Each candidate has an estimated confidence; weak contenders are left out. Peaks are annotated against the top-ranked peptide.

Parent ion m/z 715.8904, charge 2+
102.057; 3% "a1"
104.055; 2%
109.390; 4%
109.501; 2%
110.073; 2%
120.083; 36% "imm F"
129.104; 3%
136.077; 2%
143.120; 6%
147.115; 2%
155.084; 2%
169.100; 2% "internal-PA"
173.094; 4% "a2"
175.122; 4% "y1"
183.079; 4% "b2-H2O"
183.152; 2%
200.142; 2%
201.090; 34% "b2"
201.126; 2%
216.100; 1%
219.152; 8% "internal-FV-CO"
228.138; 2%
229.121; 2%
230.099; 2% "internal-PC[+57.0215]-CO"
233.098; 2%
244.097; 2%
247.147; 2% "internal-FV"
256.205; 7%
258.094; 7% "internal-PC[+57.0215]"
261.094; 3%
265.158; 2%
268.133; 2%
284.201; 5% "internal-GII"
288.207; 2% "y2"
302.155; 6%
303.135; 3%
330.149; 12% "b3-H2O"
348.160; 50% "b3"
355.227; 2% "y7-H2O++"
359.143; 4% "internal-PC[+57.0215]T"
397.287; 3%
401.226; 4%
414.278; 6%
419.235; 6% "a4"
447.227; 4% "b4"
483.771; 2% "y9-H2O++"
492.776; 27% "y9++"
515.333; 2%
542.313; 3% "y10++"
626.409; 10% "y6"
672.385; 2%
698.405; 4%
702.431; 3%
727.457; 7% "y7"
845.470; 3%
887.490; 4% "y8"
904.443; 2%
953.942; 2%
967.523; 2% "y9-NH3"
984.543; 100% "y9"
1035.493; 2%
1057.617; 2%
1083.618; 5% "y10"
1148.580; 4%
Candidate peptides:
  EAFVPC[+57.0215]TPAGIIR, probability 0.99
Mass error: +19.2 ppm | Bonds covered: 8 of 12 | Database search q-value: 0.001 | Source protein: Bifunctional protein FolD (folD, A0A1D2L758)

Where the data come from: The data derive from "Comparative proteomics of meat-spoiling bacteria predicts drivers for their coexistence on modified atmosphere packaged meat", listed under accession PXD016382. The sample: material: bacterial cells; medium: meat simulation medium; time: exponential growth phase. The digest was prepared with trypsin. Measured on Q Exactive HF-X (HCD).